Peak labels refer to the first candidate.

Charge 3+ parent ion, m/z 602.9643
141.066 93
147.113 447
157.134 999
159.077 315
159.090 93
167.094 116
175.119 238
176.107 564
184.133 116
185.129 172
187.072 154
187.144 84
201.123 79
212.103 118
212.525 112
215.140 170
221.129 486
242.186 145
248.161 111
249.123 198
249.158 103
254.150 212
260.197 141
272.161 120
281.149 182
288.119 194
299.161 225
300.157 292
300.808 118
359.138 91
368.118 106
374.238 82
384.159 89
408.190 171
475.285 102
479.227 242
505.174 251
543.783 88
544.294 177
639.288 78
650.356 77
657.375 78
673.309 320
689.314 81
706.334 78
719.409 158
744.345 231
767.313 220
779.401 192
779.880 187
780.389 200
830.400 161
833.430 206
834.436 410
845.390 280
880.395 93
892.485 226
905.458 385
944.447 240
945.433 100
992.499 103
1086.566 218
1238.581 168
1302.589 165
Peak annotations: {"175.119": "y(1)", "221.129": "a(2)", "249.123": "b(2)", "543.783": "y(9)^2+", "650.356": "y(6)", "779.401": "y(7)", "779.880": "y(15)^2+", "830.400": "y(16)^2+", "892.485": "y(8)", "1086.566": "y(9)"}
Ranked matches:
1. FTGDGATAH[Carbamidomethyl]LETGGFIR (weak)
Precursor neutral mass: 1805.871 Da

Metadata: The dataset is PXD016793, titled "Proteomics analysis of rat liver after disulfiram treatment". The sample comes from Rattus norvegicus. Sample conditions: strain: Sprague-Dawley; material: liver; treatment: disulfiram; dose: 100 mg/kg body weight; medium: standard diet; time: 12 weeks. Enzymatic digestion was performed using trypsin. Instrument and fragmentation method: Q Exactive, HCD.